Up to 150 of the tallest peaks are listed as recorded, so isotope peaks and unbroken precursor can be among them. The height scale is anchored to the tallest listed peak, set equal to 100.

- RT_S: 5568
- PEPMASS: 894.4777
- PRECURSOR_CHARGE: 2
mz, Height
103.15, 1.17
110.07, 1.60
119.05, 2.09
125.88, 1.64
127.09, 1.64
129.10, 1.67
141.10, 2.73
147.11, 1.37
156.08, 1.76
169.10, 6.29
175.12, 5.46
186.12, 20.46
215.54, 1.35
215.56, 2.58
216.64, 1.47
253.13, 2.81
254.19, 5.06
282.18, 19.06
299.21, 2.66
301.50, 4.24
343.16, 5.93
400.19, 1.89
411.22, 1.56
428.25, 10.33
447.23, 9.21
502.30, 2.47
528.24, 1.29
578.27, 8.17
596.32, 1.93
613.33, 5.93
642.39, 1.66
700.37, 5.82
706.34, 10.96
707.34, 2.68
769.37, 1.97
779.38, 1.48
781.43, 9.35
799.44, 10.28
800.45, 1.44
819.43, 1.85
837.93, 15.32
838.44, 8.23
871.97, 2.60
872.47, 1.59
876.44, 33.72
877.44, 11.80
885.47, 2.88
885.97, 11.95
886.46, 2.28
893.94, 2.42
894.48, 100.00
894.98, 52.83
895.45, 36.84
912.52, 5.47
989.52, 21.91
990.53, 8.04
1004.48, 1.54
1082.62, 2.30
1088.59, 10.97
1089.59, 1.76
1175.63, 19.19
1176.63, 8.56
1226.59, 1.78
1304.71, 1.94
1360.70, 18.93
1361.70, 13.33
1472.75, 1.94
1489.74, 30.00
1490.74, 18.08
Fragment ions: 175.12 -> y1, 447.23 -> y4, 578.27 -> y5, 706.34 -> y6, 819.43 -> y7, 876.44 -> y8, 989.52 -> y9, 1088.59 -> y10, 1175.63 -> y11, 1360.70 -> y13, 1489.74 -> y14, 837.93 -> y15++, 299.21 -> b2, 428.25 -> b3, 613.33 -> b5, 700.37 -> b6, 799.44 -> b7, 912.52 -> b8, 1082.62 -> b10, 282.18 -> b2-NH3, 411.22 -> b3-NH3, 781.43 -> b7-H2O, 885.47 -> precursor-H2O++, 885.97 -> precursor-NH3++, 894.48 -> precursor++, 707.34 -> y6 13C, 838.44 -> y15++ 13C, 877.44 -> y8 13C, 886.46 -> precursor-NH3++ 13C, 894.98 -> precursor++ 13C, 990.53 -> y9 13C, 1089.59 -> y10 13C, 1176.63 -> y11 13C, 1361.70 -> y13 13C, 1490.74 -> y14 13C
Likeliest peptide: LK[Carbamidomethyl]EGQSVIGLQMGTNR
Assignment confidence: fair, 75%

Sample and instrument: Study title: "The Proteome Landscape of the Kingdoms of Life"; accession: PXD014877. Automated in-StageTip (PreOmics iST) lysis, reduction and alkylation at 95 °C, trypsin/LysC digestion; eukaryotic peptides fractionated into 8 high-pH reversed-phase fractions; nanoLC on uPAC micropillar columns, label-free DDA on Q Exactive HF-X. Peptides were generated by digestion with trypsin. Fragmentation method: HCD.